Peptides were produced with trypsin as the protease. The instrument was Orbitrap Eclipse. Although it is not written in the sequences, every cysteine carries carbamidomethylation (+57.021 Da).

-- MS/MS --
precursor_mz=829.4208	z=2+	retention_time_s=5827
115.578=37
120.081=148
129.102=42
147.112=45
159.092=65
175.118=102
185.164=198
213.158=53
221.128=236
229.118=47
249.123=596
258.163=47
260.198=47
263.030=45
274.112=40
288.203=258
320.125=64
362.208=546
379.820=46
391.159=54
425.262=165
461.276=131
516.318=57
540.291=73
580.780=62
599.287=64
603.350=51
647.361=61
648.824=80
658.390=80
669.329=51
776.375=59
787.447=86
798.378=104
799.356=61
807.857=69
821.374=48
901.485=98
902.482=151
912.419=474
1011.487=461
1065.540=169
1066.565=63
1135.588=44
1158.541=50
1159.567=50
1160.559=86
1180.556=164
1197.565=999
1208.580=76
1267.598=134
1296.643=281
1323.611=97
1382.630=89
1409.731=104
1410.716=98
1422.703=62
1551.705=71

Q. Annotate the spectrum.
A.
  1197.565 y9
  249.123 b2
  362.208 b3
  912.419 y7
  1011.487 y8
  1296.643 y10
  288.203 y2
  221.128 a2
  185.164 internal-LV-CO
  425.262 y3
  1180.556 y9-NH3
  120.081 imm. F
  461.276 b4
  798.378 y6
  1409.731 y11
  175.118 y1
  648.824 y10 2+
  540.291 y4
  159.092 imm. W
  599.287 y9 2+
  647.361 b5
  213.158 internal-LV
  669.329 y5

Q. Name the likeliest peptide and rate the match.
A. TFLVWVNEEDHLR [99%]

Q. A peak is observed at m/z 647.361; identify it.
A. m/z 647.361 is labelled b5, which refers to the first 5 residues (TFLVW), charge 1+.